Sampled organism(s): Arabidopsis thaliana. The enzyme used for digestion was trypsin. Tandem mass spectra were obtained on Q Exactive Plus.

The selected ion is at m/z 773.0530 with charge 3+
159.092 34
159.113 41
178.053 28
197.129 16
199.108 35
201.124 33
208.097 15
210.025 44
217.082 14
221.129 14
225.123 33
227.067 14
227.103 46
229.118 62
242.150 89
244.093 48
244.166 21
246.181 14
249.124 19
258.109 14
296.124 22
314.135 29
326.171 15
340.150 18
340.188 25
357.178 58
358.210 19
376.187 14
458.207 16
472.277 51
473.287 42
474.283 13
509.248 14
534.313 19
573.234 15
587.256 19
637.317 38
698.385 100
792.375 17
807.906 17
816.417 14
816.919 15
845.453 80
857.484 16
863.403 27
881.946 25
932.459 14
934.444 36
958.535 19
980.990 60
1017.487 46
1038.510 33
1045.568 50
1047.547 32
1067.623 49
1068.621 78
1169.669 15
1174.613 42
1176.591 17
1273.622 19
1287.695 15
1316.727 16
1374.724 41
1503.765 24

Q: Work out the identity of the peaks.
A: 225.12 is b2-NH3 | 242.15 is b2 | 244.17 is y2 | 296.12 is internal DPT-H2O | 314.14 is internal DPT | 340.15 is b3-NH3 | 357.18 is b3 | 358.21 is y3 | 458.21 is internal PTMQ | 698.39 is y6 | 807.91 is y14-NH3++ | 816.42 is y14++ | 816.92 is y14++ isotope | 845.45 is y7 | 881.95 is y15++ | 932.46 is y16++ | 958.54 is y8 | 980.99 is y17++ | 1038.51 is y18++ | 1045.57 is y9 | 1174.61 is y10 | 1287.70 is y11 | 1374.72 is y12 | 1503.77 is y13

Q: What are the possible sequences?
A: LQDPTMQESLESIFPKDNPK
Reliability: confident

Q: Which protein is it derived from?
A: At1g80930/F23A5_23 (At1g80930, Q9SAG7), residues 798 to 817; number of other genes with the same peptide: 2.